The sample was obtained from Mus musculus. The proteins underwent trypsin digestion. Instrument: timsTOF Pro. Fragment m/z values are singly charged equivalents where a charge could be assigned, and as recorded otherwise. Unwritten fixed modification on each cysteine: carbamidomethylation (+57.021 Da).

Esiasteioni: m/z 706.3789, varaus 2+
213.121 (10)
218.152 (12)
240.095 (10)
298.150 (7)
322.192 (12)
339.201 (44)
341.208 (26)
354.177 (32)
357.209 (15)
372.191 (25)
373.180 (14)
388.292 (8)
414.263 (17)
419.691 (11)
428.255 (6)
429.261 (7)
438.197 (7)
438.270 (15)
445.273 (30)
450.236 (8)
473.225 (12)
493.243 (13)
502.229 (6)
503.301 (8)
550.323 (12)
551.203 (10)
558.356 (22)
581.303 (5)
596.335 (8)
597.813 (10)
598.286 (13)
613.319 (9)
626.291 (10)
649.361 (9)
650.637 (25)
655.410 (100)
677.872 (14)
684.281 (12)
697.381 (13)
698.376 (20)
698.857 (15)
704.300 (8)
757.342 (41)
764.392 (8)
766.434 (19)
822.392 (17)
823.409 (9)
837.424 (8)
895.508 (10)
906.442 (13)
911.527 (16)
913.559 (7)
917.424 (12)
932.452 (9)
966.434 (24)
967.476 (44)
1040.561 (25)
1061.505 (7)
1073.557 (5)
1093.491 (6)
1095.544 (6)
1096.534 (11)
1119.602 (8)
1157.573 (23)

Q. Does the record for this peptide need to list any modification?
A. No modification to report.

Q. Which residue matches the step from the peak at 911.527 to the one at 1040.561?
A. The observed gap, 129.034, agrees with the residue mass of glutamate (E), 129.043.

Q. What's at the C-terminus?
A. Lysine, i.e. K.

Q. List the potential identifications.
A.
1) GGKEEQQPLQVAK (confidence 0.99)

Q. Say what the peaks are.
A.
* 218.152 = y2
* 445.273 = y4
* 558.356 = y5
* 655.410 = y6
* 911.527 = y8
* 1040.561 = y9
* 649.361 = y11++
* 677.872 = y12++
* 372.191 = b4
* 757.342 = b7
* 967.476 = b9
* 1095.544 = b10
* 597.813 = b11++
* 428.255 = y4-NH3
* 766.434 = y7-NH3
* 354.177 = b4-H2O
* 697.381 = precursor-H2O++
* 339.201 = QPL internal
* 438.270 = PLQV internal

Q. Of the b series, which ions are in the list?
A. b4, b7, b9, b10 and b11.

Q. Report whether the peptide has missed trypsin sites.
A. The chain stayed uncut after K3, which makes 1.